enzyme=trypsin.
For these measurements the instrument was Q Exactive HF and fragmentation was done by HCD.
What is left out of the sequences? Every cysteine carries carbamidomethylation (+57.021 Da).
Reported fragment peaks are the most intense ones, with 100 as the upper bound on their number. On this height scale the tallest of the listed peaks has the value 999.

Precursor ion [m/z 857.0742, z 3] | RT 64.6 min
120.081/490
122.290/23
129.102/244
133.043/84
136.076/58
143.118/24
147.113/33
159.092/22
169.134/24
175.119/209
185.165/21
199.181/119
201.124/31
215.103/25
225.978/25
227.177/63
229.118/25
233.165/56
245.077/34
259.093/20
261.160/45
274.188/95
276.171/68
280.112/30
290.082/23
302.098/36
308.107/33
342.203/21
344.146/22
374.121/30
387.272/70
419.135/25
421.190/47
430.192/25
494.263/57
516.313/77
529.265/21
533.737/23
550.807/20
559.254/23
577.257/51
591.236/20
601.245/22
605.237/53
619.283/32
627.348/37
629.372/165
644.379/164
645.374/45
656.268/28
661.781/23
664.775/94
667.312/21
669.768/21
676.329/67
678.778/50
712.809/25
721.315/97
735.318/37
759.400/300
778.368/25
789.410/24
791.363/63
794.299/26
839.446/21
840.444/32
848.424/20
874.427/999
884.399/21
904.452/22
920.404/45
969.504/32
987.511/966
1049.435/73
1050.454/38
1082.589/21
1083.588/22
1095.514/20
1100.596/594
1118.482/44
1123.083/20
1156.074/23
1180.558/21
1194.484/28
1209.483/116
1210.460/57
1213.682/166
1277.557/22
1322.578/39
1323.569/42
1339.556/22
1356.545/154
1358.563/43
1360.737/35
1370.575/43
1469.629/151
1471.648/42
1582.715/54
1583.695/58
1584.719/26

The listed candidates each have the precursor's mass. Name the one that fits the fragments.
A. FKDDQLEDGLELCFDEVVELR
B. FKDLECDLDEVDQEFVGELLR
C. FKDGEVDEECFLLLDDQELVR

C, peptide FKDGEVDEECFLLLDDQELVR. b and y ions matched to peaks: 3 for A, 2 for B and 26 for C.

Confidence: very high
Peaks accounted for: 120.08 -> imm(F); 133.04 -> imm(C(cam)); 175.12 -> y1; 199.18 -> internal LL-CO; 201.12 -> internal EV-CO; 215.10 -> internal VD; 227.18 -> internal LL; 229.12 -> internal EV; 233.17 -> internal FL-CO; 245.08 -> internal DE; 259.09 -> internal EE; 261.16 -> internal FL; 274.19 -> y2; 276.17 -> b2; 280.11 -> internal CF-CO; 290.08 -> internal EC; 302.10 -> internal DGE; 308.11 -> internal CF; 342.20 -> internal LLD; 344.15 -> internal EVD; 374.12 -> internal DEE; 387.27 -> y3; 421.19 -> internal CFL; 430.19 -> internal KDGE; 494.26 -> y8^2; 516.31 -> y4; 550.81 -> y9^2; 559.25 -> b5-H2O; 577.26 -> b5; 605.24 -> b10^2; 627.35 -> y5-NH3; 644.38 -> y5; 669.77 -> b11-H2O^2; 676.33 -> b6; 678.78 -> b11^2; 735.32 -> b12^2; 759.40 -> y6; 791.36 -> b7; 874.43 -> y7; 920.40 -> b8; 969.50 -> y8-H2O; 987.51 -> y8; 1049.44 -> b9; 1082.59 -> y9-H2O; 1083.59 -> y9-H2O 13C; 1100.60 -> y9; 1209.48 -> b10; 1213.68 -> y10; 1356.55 -> b11; 1360.74 -> y11; 1469.63 -> b12; 1582.72 -> b13